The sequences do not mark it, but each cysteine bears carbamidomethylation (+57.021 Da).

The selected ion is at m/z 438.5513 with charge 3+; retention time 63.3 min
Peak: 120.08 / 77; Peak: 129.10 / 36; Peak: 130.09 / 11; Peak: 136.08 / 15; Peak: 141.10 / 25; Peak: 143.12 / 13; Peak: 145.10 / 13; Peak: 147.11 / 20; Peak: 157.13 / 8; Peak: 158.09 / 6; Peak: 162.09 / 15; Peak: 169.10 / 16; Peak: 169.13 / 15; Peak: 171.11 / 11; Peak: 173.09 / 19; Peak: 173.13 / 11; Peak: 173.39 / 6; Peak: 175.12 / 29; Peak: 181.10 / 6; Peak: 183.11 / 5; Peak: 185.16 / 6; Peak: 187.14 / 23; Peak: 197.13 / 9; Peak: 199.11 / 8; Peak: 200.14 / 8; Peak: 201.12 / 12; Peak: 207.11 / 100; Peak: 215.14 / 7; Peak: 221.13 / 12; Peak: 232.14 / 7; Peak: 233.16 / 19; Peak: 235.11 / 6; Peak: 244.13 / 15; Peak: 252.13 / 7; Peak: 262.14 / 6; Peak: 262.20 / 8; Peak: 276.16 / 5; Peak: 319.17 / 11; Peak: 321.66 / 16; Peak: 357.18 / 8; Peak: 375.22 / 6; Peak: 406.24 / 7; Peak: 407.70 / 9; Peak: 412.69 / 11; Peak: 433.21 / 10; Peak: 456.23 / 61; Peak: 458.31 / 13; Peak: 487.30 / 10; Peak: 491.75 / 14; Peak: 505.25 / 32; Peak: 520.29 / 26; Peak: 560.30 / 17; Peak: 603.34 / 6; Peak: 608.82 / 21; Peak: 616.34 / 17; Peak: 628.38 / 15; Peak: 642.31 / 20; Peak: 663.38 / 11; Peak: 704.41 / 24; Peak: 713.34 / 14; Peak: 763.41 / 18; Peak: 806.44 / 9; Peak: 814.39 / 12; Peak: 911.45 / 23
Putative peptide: SFPAPTAHWSGR, confident, 99%
Mods: none
Elemental formula: C60H84N18O16
Calculated monoisotopic mass: 1312.6313 Da
Matched intensity: 51%
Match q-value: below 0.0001
Residues whose order the peaks leave open: S1-F2
Ions assigned: 207.11 -> a2, 120.08 -> Imm-F, 456.23 -> y8 2+, 505.25 -> y4, 175.12 -> y1, 141.10 -> internal PA-CO, 911.45 -> y8, 642.31 -> y5, 173.09 -> internal TA, 321.66 -> y5 2+, 169.10 -> internal PA, 713.34 -> y6, 491.75 -> y9 2+, 145.10 -> internal TA-CO, 814.39 -> y7, 171.11 -> internal PT-CO, 319.17 -> y3, 407.70 -> y7 2+, 357.18 -> y6 2+, 199.11 -> internal PT, 232.14 -> y2, 235.11 -> b2, 181.10 -> internal PT-H2O, 158.09 -> y1-NH3

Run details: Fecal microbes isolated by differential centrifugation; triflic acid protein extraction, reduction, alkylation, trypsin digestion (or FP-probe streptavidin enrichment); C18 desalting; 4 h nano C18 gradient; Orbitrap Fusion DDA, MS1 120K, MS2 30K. The proteins were cleaved with trypsin. MS instrument: Orbitrap Fusion | fragmentation: HCD.